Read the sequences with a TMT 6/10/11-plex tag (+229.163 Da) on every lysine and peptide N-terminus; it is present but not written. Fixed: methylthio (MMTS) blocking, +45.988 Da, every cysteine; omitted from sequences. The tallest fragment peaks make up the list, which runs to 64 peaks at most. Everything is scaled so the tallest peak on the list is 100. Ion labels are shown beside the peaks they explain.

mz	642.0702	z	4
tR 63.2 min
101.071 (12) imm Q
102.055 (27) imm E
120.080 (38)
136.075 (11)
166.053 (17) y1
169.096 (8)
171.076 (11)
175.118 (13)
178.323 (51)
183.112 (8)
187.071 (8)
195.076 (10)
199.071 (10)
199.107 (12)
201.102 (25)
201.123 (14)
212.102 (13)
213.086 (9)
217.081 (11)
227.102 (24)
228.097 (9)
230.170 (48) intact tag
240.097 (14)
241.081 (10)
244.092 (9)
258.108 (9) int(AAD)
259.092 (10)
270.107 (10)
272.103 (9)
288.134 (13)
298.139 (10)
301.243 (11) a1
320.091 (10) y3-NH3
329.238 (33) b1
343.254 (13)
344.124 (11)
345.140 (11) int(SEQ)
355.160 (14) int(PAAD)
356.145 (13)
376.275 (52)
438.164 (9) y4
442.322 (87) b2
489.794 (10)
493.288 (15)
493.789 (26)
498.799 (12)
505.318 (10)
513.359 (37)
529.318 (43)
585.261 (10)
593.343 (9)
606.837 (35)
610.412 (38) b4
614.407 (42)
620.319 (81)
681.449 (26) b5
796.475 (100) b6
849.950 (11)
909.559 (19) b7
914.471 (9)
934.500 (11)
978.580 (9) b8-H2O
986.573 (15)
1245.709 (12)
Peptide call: VIPAADLSEQISTAGTEASGTGNM[Oxidation]
Conf.: 90%
Theoretical neutral mass: 2564.2479 Da; Mass error: +1.5 ppm; Bonds covered: 8 of 23; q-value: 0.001; Precursor neutral mass: 2564.252 Da; Residues whose order the peaks leave open: P3-A4, S8-G20, T21-N23

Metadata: The sample was taken from Mus musculus. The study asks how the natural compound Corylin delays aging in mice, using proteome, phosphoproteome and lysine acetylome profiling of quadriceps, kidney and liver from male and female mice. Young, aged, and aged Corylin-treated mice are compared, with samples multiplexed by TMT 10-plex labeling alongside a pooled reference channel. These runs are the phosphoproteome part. Proteolysis was carried out with trypsin. Analysis was carried out on Orbitrap Fusion Lumos.